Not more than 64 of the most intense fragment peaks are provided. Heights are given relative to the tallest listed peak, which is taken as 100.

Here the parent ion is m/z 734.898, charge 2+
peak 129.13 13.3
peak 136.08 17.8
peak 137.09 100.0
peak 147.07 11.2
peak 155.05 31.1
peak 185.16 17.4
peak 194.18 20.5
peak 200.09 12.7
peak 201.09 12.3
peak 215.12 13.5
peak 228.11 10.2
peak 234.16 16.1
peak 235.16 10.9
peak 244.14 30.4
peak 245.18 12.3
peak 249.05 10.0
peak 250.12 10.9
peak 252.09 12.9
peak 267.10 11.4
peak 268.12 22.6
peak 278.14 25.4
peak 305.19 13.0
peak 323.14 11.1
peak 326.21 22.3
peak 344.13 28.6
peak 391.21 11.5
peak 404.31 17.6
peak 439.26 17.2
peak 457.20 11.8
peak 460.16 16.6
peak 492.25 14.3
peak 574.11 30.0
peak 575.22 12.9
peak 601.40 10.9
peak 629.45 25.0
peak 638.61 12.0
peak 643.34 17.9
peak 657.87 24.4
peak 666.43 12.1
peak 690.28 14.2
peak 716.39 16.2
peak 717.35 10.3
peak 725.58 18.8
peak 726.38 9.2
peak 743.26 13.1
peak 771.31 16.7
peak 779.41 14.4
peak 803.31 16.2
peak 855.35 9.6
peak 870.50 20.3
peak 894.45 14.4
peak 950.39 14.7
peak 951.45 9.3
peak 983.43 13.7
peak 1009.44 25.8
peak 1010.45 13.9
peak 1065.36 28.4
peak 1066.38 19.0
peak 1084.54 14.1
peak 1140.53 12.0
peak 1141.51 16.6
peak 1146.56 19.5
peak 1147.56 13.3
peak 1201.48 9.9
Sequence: GK[Label:13C(6)15N(2)]EHDDIFDK[Label:13C(6)15N(2)]LK[Label:13C(6)15N(2)] 99%
PTMs: a heavy SILAC label on K2, a heavy SILAC label on K10 and a heavy SILAC label on K12 | Formula: C46[13C]18H101N11[15N]6O21 | Explained intensity: 46% | Bonds covered: 10 of 11 | Stretches of unproven order: G1-K2
What each peak is:
ion	m/z
y1-H2O	137.09
y1	155.05
y9^2+	574.11
b9	1065.36
y8	1009.44
y2	268.12
b2	194.18
y9	1146.56
b9 13C	1066.38
y3	404.31
b4	460.16
b7	803.31
b8	950.39
y7	894.45
y6	779.41
b6	690.28
y8 13C	1010.45
y9 13C	1147.56
b3-H2O	305.19
b5	575.22
y5	666.43
b3	323.14
y2-H2O	250.12
b10	1201.48
b8 13C	951.45

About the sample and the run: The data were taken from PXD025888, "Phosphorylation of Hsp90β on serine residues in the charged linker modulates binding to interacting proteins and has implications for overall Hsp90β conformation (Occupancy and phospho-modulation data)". The sample comes from Homo sapiens. Data were collected on Orbitrap Fusion. The fragment scans are low resolution (about ±0.5 m/z).